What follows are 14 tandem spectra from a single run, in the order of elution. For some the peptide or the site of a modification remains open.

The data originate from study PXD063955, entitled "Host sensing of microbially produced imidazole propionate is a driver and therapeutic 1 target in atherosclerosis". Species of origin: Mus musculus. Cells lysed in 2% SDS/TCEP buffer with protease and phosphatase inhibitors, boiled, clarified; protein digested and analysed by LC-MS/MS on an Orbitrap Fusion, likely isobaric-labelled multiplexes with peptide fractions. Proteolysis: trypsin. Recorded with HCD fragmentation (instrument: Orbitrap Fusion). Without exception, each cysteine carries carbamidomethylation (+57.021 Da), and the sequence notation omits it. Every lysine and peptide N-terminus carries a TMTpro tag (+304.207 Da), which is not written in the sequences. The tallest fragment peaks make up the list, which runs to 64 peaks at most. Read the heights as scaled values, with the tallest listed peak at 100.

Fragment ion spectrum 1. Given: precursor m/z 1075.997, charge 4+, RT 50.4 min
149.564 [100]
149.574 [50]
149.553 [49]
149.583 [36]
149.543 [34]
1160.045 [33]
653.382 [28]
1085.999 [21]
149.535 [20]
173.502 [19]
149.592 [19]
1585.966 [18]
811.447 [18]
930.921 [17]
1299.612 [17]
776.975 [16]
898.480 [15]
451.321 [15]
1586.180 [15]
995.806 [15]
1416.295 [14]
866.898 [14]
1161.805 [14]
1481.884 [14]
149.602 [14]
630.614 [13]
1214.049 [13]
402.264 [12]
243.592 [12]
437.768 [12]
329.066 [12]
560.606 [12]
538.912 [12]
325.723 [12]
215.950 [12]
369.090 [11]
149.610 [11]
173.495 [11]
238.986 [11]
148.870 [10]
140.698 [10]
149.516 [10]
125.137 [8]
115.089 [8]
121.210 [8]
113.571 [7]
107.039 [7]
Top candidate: GHTGFSSNSEHGTEAGQISEPGTATGEAGPSCSSASDK (60%)
Annotated peaks: 451.321: y1, 653.382: y3, 811.447: y5, 866.898: b14^2+, 898.480: y6, 930.921: b16^2+, 1085.999: b19-18^2+, 1299.612: y10

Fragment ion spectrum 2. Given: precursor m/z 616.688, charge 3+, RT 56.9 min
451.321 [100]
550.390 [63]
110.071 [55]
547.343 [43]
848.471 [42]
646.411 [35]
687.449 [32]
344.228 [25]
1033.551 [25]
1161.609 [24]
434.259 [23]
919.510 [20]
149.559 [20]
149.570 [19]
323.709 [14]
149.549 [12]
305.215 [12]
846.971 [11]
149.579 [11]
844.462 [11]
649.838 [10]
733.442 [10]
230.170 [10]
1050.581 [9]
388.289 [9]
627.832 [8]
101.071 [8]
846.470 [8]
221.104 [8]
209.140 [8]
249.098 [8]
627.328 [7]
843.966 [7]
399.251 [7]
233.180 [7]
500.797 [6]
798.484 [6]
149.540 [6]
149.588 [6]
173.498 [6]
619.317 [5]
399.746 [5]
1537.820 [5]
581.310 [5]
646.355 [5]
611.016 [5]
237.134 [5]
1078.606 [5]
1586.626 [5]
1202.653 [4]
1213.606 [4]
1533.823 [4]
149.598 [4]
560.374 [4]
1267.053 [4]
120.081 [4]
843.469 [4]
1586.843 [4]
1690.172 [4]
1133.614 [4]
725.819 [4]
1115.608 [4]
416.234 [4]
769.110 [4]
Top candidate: ELVSDANQHVK (99%)
Annotated peaks: 101.071: immonium Q, 110.071: immonium H, 209.140: internal HV-28, 237.134: internal HV, 305.215: cleaved tag, 344.228: y3^2+, 399.746: y4-17^2+, 434.259: b1, 451.321: y1, 500.797: y6^2+, 547.343: b2, 550.390: y2, 611.016: parent-17^3+, 646.411: b3, 649.838: b9^2+, 687.449: y3, 733.442: b4, 798.484: y4-17, 848.471: b5, 919.510: b6, 1033.551: b7, 1115.608: y7, 1133.614: a8, 1161.609: b8, 1202.653: y8

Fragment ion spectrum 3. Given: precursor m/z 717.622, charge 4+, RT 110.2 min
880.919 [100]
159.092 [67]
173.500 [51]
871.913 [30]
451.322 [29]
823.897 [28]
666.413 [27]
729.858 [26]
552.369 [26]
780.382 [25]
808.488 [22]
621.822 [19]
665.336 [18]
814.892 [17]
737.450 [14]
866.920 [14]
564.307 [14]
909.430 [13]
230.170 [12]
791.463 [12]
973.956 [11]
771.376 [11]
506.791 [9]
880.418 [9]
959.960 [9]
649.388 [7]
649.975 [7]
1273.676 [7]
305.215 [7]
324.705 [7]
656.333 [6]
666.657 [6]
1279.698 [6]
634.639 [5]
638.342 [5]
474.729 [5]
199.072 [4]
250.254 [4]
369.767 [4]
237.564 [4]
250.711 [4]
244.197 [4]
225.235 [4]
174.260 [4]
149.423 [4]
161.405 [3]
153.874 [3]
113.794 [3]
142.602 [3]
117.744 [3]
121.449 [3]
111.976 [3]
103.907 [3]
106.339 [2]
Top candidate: KCDDDSETSNWIAANTK (99%)
Annotated peaks: 159.092: immonium W, 305.215: cleaved tag, 324.705: y3-18^2+, 451.322: y1, 506.791: b3^2+, 552.369: y2, 564.307: b4^2+, 621.822: b5^2+, 649.388: y3-17, 656.333: b6-18^2+, 665.336: b6^2+, 666.413: y3, 729.858: b7^2+, 737.450: y4, 771.376: b8-18^2+, 780.382: b8^2+, 791.463: y5-17, 808.488: y5, 814.892: b9-18^2+, 823.897: b9^2+, 871.913: b10-18^2+, 880.919: b10^2+, 973.956: b11^2+

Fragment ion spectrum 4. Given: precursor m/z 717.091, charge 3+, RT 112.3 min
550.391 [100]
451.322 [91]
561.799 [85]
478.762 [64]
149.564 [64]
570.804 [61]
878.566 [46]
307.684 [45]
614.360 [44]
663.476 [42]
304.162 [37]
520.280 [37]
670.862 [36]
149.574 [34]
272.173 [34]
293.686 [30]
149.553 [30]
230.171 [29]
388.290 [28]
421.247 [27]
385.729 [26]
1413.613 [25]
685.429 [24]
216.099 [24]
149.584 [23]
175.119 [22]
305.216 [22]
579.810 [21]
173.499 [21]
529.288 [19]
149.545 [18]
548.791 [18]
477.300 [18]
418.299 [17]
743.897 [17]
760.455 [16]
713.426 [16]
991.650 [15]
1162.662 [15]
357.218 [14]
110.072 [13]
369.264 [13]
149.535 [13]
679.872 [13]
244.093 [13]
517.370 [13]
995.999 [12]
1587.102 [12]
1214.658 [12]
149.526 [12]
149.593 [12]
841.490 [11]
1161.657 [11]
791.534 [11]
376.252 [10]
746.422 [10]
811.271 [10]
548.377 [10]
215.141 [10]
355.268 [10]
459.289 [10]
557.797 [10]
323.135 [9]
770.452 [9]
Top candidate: ATHVGADTTLSQIVK (90%)
Annotated peaks: 110.072: immonium H, 215.141: internal TL, 216.099: internal SQ, 244.093: internal GAD, 305.216: cleaved tag, 307.684: b3^2+, 357.218: b4^2+, 376.252: b1, 385.729: b5^2+, 421.247: b6^2+, 451.322: y1, 459.289: b2-18, 477.300: b2, 478.762: b7^2+, 520.280: b8-18^2+, 529.288: b8^2+, 550.391: y2, 570.804: b9-18^2+, 579.810: b9^2+, 614.360: b3, 663.476: y3, 670.862: b11-18^2+, 679.872: b11^2+, 713.426: b4, 743.897: b12^2+, 770.452: b5, 791.534: y4, 841.490: b6, 878.566: y5, 991.650: y6

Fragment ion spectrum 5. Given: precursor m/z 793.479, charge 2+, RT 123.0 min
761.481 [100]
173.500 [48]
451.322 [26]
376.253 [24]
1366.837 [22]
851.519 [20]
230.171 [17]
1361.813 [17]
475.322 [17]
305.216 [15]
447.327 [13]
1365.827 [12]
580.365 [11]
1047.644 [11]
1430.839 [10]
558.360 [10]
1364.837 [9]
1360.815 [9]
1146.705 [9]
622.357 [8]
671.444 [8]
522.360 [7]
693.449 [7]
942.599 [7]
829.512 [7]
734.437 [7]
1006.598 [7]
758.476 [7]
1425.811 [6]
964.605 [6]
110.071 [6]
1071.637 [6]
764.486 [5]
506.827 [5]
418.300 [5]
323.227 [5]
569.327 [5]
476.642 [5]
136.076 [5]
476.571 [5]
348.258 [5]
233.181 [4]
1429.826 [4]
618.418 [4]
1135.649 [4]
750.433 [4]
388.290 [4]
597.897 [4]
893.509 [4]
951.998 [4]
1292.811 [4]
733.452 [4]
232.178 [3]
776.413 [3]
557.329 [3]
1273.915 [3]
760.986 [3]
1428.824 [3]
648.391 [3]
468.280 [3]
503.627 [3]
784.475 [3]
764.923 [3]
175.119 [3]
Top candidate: AVM[Oxidation]ISAIEK (99%)
Annotated peaks: 305.216: cleaved tag, 348.258: a1, 376.253: b1, 447.327: a2, 451.322: y1, 475.322: b2, 558.360: b3-64, 580.365: y2, 622.357: b3, 671.444: b4-64, 693.449: y3, 758.476: b5-64, 761.481: parent-64^2+, 764.486: y4, 784.475: parent-18^2+, 829.512: b6-64, 851.519: y5, 893.509: b6, 942.599: b7-64, 964.605: y6, 1006.598: b7, 1047.644: y7-64, 1071.637: b8-64, 1135.649: b8, 1146.705: y8-64

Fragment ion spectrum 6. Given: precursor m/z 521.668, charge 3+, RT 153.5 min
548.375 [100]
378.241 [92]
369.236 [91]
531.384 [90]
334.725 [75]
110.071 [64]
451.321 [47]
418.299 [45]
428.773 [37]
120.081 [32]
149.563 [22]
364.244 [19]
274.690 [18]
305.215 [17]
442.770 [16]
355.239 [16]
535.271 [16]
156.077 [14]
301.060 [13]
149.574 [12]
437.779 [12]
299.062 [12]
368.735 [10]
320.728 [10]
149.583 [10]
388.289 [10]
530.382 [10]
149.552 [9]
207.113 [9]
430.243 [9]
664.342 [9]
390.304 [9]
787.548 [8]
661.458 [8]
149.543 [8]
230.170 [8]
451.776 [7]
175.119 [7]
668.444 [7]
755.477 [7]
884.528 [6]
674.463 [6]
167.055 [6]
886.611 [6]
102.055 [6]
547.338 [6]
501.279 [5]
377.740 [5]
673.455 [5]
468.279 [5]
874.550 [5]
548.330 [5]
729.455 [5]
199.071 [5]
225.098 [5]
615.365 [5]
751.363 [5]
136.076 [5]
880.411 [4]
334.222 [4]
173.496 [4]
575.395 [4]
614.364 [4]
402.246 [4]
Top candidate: LLHSFLPK (99%)
Annotated peaks: 110.071: immonium H, 120.081: immonium F, 225.098: internal HS, 274.690: y2^2+, 305.215: cleaved tag, 334.725: b3^2+, 369.236: b4-18^2+, 378.241: b4^2+, 390.304: a1, 418.299: b1, 442.770: b5-18^2+, 451.321: y1, 451.776: b5^2+, 531.384: b2, 548.375: y2, 661.458: y3, 668.444: b3, 755.477: b4, 884.528: b5-18

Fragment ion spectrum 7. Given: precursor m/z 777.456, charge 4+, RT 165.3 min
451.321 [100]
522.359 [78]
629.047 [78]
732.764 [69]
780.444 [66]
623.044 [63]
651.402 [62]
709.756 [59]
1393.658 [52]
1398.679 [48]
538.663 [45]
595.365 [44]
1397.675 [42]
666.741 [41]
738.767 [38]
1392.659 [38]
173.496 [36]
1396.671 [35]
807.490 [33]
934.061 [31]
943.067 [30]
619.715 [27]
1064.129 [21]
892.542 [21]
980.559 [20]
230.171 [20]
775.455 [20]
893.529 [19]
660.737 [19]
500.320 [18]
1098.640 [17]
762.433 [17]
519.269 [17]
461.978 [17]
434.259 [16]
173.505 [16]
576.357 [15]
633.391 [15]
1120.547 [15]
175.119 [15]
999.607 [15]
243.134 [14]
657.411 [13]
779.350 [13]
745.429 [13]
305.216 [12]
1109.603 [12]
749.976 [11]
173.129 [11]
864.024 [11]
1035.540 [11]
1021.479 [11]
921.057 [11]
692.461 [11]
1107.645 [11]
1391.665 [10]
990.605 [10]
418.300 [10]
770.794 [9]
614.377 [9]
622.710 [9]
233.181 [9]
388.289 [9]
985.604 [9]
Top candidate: KKVDDDLGTIESLEEAK (99%)
Annotated peaks: 243.134: internal IE, 305.216: cleaved tag, 451.321: y1, 461.978: b4^3+, 500.320: b5^3+, 522.359: y2, 538.663: b6^3+, 576.357: b7^3+, 595.365: b8^3+, 629.047: b9^3+, 633.391: y3-18, 651.402: y3, 666.741: b10^3+, 692.461: b4^2+, 709.756: b11^3+, 738.767: b12^3+, 749.976: b5^2+, 762.433: y4-18, 780.444: y4, 807.490: b6^2+, 864.024: b7^2+, 892.542: b8^2+, 893.529: y5, 934.061: b9-18^2+, 943.067: b9^2+, 980.559: y6, 990.605: b10-18^2+, 999.607: b10^2+, 1064.129: b11^2+, 1098.640: b12-18^2+, 1107.645: b12^2+, 1109.603: y7

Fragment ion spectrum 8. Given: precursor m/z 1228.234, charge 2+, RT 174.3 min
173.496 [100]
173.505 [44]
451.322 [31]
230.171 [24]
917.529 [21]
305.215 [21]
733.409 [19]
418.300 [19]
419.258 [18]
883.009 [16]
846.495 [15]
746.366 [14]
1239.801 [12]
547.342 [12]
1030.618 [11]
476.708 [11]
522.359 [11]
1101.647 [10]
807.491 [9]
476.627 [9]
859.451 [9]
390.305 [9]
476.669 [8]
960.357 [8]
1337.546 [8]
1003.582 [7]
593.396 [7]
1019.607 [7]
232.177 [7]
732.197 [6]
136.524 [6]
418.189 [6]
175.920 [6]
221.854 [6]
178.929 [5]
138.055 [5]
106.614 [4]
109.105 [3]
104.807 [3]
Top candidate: LEGELALADKDVAAK (99%)
Annotated peaks: 305.215: cleaved tag, 390.305: a1, 418.300: b1, 451.322: y1, 522.359: y2, 547.342: b2, 593.396: y3, 733.409: b4, 807.491: y5, 846.495: b5, 917.529: b6, 1030.618: b7, 1101.647: b8, 1239.801: y6

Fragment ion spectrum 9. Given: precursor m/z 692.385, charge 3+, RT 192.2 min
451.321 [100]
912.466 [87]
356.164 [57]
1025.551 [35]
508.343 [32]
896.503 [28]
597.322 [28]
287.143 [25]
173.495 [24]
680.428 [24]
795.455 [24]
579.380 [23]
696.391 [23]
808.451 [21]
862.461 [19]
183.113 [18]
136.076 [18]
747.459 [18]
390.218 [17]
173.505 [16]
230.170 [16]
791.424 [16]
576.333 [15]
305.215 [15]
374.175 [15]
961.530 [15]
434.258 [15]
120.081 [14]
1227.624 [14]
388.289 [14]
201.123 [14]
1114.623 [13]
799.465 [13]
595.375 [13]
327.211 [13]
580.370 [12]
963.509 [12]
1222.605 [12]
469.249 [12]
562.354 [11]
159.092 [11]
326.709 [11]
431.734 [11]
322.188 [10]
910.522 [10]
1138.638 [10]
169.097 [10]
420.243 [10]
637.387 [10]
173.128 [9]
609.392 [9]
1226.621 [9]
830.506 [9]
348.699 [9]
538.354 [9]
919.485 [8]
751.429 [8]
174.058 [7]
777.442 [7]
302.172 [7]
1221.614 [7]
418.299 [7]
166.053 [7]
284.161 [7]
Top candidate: DGVSQAVPAFGFGSK (99%)
Annotated peaks: 120.081: immonium F, 305.215: cleaved tag, 420.243: b1, 451.321: y1, 538.354: y2, 576.333: b3, 595.375: y3, 791.424: b5, 799.465: y5, 862.461: b6, 961.530: b7, 1114.623: y8
Likely also present: EYVTDLLQGNEGK [z=3] - 508.343: y2, 597.322: b2, 637.387: y3, 696.391: b3, 751.429: y4, 808.451: y5, 912.466: b5, 1025.551: b6, 1138.638: b7

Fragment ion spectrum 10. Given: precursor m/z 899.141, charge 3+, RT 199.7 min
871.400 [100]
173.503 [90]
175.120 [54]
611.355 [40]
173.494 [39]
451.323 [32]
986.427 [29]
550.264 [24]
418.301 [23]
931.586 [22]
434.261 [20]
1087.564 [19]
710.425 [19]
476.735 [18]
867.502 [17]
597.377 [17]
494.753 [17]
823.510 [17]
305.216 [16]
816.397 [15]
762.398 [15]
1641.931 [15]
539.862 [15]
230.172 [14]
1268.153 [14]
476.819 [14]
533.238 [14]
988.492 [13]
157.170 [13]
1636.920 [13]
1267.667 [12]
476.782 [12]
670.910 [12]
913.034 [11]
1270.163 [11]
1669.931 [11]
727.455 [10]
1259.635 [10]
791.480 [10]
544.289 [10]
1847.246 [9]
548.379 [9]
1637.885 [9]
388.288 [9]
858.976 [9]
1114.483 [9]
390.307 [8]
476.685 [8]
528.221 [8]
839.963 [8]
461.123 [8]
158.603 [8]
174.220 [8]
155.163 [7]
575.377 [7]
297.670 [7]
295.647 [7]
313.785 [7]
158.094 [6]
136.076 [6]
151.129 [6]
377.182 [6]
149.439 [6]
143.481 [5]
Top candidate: EPSSGPEVSEEQALQLVCK (90%)
Annotated peaks: 297.670: y2-17^2+, 305.216: cleaved tag, 434.261: b1, 451.323: y1, 611.355: y2, 710.425: y3, 762.398: b5, 823.510: y4, 988.492: b7, 1087.564: b8

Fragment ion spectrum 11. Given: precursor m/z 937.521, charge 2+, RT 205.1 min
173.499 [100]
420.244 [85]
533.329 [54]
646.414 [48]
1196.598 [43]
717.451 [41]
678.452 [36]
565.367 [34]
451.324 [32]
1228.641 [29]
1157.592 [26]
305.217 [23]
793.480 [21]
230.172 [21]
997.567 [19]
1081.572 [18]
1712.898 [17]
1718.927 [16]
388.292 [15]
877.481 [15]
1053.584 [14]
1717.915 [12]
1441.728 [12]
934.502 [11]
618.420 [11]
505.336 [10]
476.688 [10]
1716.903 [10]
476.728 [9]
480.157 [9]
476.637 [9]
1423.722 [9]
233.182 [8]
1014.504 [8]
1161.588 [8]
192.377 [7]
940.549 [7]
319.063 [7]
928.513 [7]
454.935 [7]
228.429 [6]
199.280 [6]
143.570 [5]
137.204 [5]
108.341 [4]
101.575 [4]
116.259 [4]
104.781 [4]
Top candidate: DIIACGFDINK (99%)
Annotated peaks: 305.217: cleaved tag, 420.244: b1, 451.324: y1, 480.157: internal CGFD, 505.336: a2, 533.329: b2, 565.367: y2, 618.420: a3, 646.414: b3, 678.452: y3, 717.451: b4, 793.480: y4, 877.481: b5, 928.513: parent-18^2+, 934.502: b6, 940.549: y5, 997.567: y6, 1053.584: a7, 1081.572: b7, 1157.592: y7, 1196.598: b8, 1228.641: y8, 1423.722: b10

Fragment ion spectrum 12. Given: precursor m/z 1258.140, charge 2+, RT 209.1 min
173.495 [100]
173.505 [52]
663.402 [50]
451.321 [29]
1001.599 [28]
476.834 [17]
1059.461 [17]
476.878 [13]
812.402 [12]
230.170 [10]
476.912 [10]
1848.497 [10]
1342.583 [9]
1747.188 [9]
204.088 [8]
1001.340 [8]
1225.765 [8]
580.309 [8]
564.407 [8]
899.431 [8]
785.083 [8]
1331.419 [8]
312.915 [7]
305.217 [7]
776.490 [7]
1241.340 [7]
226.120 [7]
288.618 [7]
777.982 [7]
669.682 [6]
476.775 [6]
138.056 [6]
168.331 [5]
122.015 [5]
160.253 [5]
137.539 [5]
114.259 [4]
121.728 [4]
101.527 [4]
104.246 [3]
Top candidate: GSMTMSCPWATPQLPDK (99%)
Annotated peaks: 305.217: cleaved tag, 451.321: y1, 580.309: b3, 663.402: y3, 776.490: y4, 812.402: b5, 899.431: b6, 1001.599: y6, 1059.461: b7, 1342.583: b9

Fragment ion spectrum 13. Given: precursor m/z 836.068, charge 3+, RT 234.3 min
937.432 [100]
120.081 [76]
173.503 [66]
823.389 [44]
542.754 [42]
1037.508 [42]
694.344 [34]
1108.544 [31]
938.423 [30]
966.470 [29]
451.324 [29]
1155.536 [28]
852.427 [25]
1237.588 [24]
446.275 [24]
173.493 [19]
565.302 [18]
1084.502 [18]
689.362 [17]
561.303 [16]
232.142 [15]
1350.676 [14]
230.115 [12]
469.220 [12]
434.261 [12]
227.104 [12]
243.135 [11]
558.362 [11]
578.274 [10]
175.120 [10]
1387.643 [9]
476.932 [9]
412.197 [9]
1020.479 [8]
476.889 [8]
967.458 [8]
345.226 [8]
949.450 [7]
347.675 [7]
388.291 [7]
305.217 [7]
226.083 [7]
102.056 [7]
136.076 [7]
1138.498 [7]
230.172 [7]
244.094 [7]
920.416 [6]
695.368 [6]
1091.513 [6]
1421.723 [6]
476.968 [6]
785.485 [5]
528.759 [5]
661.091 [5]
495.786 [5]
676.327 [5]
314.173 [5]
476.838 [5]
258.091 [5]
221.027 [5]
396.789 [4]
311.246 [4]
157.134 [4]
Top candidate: EMEENFALEAANYQDTIGR picked at isotope +1 (90%)
Annotated peaks: 102.056: immonium E, 120.081: immonium F, 136.076: immonium Y, 175.120: y1, 226.083: internal EN-18, 232.142: y2, 243.135: internal LE, 244.094: internal EN, 305.217: cleaved tag, 314.173: internal ALE, 345.226: y3, 434.261: b1, 446.275: y4, 561.303: y5, 565.302: b2, 676.327: b3-18, 689.362: y6, 694.344: b3, 823.389: b4, 852.427: y7, 937.432: b5, 949.450: y8-17, 966.470: y8, 1020.479: y9-17, 1037.508: y9, 1084.502: b6, 1091.513: y10-17, 1108.544: y10, 1155.536: b7, 1237.588: y11, 1350.676: y12, 1421.723: y13

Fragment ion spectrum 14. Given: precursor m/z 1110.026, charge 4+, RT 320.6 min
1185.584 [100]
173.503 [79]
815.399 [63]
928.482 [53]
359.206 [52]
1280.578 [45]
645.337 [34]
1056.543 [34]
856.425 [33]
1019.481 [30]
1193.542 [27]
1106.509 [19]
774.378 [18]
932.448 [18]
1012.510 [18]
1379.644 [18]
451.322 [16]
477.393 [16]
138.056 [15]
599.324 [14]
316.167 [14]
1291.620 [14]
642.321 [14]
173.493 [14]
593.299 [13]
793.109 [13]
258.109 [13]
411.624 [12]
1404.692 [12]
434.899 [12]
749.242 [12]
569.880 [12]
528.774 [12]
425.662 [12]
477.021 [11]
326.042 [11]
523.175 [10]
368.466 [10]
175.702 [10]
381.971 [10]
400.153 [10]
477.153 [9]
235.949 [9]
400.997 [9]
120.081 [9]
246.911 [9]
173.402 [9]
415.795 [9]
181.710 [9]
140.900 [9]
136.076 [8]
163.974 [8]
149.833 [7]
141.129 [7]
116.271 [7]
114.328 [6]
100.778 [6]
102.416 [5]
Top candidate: MYTDIQEPMLNAAQEQFGGNPFASLVSSSSSAEGTQPSR (90%)
Annotated peaks: 120.081: immonium F, 136.076: immonium Y, 258.109: internal QE, 316.167: internal PFA, 359.206: y3, 599.324: b2, 645.337: y6, 774.378: y7, 815.399: b4, 928.482: b5, 932.448: y9, 1019.481: y10, 1056.543: b6, 1106.509: y11, 1185.584: b7, 1193.542: y12, 1280.578: y13, 1379.644: y14